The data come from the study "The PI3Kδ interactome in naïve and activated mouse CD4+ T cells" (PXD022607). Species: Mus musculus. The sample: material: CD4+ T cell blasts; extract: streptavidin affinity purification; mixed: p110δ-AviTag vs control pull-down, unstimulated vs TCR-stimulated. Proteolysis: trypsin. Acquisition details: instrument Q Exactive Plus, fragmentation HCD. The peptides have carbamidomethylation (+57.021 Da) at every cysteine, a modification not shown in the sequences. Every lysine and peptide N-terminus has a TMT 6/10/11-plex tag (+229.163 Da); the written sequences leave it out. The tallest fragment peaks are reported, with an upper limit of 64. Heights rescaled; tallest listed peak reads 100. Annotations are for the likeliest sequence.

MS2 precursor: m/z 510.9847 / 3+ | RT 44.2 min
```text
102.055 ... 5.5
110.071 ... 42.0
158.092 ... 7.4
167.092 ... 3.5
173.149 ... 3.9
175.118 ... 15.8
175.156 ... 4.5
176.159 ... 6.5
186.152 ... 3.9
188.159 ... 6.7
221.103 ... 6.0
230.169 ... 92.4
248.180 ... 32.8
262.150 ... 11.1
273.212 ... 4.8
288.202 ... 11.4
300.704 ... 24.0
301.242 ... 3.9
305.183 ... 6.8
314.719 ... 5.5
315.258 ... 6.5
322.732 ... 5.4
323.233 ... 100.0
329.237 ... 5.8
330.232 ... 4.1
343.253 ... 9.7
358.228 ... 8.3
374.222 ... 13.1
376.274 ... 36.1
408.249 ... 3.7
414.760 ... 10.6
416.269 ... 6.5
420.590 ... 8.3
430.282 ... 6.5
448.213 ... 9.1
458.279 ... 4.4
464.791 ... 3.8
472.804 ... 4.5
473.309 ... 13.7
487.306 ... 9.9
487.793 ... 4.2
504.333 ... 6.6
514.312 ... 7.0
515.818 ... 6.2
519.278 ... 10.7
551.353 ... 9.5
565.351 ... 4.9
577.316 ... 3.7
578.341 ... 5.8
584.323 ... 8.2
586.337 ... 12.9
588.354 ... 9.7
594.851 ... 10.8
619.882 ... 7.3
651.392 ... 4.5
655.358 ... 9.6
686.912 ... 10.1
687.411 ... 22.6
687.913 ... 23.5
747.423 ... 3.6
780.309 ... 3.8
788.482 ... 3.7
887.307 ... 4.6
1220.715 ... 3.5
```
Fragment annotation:
y1 +K	376.274
y3 +PD	588.354
y4++ +K	473.309
b1 +Q	358.228
b3 +LD	586.337
b6++ +KPD	578.341
y4-NH3++	464.791
a1	330.232
intact tag	230.169
Proposed peptide: QLDKPDK [90%]
Mods: only the fixed ones; Calculated monoisotopic mass: 1529.9386 Da; Intensity explained: 24%; Cleavages seen: 4 of 6; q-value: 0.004; From protein: Chromodomain-helicase-DNA-binding protein 2 (Chd2, E9PZM4); Protein's organism: Mus musculus; Neutral mass: 1529.932 Da